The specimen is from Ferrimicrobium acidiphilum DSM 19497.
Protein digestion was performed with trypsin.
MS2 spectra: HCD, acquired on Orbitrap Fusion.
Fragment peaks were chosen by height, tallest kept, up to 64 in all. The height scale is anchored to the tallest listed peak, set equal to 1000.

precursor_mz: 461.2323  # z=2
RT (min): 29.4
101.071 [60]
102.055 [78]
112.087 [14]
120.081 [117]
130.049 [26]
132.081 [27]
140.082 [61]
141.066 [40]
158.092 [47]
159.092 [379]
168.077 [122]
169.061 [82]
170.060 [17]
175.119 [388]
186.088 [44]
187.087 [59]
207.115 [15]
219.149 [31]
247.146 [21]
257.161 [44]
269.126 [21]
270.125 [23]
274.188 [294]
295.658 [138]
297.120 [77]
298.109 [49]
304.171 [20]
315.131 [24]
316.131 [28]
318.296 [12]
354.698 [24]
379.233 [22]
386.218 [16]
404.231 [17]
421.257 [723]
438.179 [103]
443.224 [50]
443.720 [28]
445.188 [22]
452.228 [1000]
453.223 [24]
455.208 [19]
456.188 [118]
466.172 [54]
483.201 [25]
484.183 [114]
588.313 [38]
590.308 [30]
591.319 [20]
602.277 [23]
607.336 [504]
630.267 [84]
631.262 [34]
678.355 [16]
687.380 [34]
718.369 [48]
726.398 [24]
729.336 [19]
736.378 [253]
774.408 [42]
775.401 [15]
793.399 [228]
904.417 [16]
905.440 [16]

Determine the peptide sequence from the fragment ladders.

Precursor m/z 461.2323 at 2+ works out to 920.450 Da neutral mass.

y series, C-terminal residue first, counted from water plus a proton (19.018):
y1 175.119: +156.101 = R
y2 274.188: +99.069 = V
y3 421.257: +147.069 = F
y4 607.336: +186.079 = W
y5 736.378: +129.042 = E
y6 793.399: +57.021 = G
Subtract the last y ion from the whole peptide (MH+): 128.06 = Q

The b series is read from the N-terminus and starts from a proton (1.007):
b2 186.088: +185.081 = a gap (could be A + N, or G + Q, in either order)
b3 315.131: +129.043 = E

Peptide match QGEWFVR; calc. mass 920.450 Da.

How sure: 99%
Ions assigned: 175.119 is y1 | 274.188 is y2 | 421.257 is y3 | 607.336 is y4 | 304.171 is y4++ | 736.378 is y5 | 793.399 is y6 | 186.088 is b2 | 315.131 is b3 | 257.161 is y2-NH3 | 404.231 is y3-NH3 | 590.308 is y4-NH3 | 295.658 is y4-NH3++ | 718.369 is y5-H2O | 168.077 is b2-H2O | 169.061 is b2-NH3 | 297.120 is b3-H2O | 483.201 is b4-H2O | 484.183 is b4-NH3 | 630.267 is b5-H2O | 729.336 is b6-H2O | 101.071 is a1 | 158.092 is a2 | 452.228 is precursor-H2O++ | 219.149 is internal FV-CO | 247.146 is internal FV | 316.131 is internal EW | 102.055 is imm(E) | 112.087 is imm(R-NH3) | 120.081 is imm(F) | 159.092 is imm(W)